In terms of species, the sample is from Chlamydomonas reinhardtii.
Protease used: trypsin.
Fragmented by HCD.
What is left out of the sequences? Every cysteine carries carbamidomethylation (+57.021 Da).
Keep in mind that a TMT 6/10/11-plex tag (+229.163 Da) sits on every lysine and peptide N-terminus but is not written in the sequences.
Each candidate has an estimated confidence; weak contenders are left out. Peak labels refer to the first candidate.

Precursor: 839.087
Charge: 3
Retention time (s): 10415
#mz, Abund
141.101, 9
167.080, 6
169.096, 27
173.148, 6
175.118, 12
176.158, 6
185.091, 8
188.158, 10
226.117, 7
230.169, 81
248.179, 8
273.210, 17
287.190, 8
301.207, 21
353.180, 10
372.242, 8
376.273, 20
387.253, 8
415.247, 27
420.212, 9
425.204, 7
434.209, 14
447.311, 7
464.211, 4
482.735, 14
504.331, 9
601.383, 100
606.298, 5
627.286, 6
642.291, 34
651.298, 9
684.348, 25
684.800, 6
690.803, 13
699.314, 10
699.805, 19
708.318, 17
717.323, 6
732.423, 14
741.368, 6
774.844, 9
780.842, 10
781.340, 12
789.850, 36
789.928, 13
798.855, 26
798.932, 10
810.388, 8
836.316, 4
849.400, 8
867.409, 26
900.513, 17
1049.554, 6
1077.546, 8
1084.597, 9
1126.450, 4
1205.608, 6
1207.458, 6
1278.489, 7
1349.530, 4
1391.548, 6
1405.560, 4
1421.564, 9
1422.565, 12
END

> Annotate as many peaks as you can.
376.273 (y1), 447.311 (y2), 504.331 (y3), 601.383 (y4), 732.423 (y5), 900.513 (y7), 1084.597 (y9), 287.190 (b1), 415.247 (b2), 684.348 (b5), 741.368 (b6), 810.388 (b7-98), 867.409 (b8-98), 1077.546 (b10-98), 1205.608 (b11-98), 387.253 (a2), 226.117 (internal PGA), 353.180 (internal PSPA), 230.169 (tag ion)

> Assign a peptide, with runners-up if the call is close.
#1 GQPGDGS[+79.9663]GPLQQPSPAMPGAK	0.99

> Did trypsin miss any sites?
There are none.

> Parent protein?
cGMP-dependent protein kinase (CPKG1, Q695H0), residues 65 to 85.

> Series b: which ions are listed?
b1, b2, b5 and b6.